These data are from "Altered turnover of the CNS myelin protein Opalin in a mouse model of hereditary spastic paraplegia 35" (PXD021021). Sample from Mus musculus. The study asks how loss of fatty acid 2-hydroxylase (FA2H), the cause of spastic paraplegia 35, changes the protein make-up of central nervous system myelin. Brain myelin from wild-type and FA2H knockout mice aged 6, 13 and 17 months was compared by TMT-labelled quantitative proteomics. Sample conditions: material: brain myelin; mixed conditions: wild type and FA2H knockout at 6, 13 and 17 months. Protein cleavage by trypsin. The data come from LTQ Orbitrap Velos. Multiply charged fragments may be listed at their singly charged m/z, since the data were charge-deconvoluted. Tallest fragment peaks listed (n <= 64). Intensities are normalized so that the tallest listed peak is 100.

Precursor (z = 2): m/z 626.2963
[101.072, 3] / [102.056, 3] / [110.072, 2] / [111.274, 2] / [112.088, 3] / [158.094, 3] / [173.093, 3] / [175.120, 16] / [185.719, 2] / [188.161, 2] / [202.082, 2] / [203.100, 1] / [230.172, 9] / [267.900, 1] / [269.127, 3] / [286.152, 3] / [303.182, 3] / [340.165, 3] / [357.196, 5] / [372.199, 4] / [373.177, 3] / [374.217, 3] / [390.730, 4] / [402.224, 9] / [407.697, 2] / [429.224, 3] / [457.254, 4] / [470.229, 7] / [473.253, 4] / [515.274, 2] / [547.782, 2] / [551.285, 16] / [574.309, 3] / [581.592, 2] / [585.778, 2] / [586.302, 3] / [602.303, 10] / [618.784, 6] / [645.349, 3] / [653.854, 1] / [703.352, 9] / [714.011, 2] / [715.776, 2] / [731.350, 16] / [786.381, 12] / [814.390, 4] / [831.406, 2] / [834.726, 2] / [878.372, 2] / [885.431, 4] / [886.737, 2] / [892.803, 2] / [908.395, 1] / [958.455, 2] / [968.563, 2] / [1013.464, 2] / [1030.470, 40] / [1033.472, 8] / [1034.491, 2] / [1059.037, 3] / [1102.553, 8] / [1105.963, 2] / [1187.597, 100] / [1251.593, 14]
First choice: [TMT6plex]-GDAEEM[Oxidation]AQR, 0.99
Modified residues: a TMT 6/10/11-plex tag on the N-terminus and oxidation on M6
Theoretical neutral mass: 1250.5764 Da
Precursor mass error: +1.3 ppm
Backbone bonds with an ion: 7 of 8
Neutral mass: 1250.578 Da
Explained peaks: 101.07 -> Imm-Q | 102.06 -> Imm-E | 112.09 -> Imm-R-NH3 | 158.09 -> y1-NH3+ | 175.12 -> y1+ | 230.17 -> intact tag | 286.15 -> y2-NH3+ | 303.18 -> y2+ | 357.20 -> y3-NH3+ | 374.22 -> y3+ | 402.22 -> b2+ | 457.25 -> y4-CH4SO+ | 473.25 -> b3+ | 574.31 -> a4+ | 586.30 -> y5-CH4SO+ | 602.30 -> b4+ | 703.35 -> a5+ | 731.35 -> b5+ | 786.38 -> y7-CH4SO+ | 878.37 -> b6+ | 1251.59 -> precursor+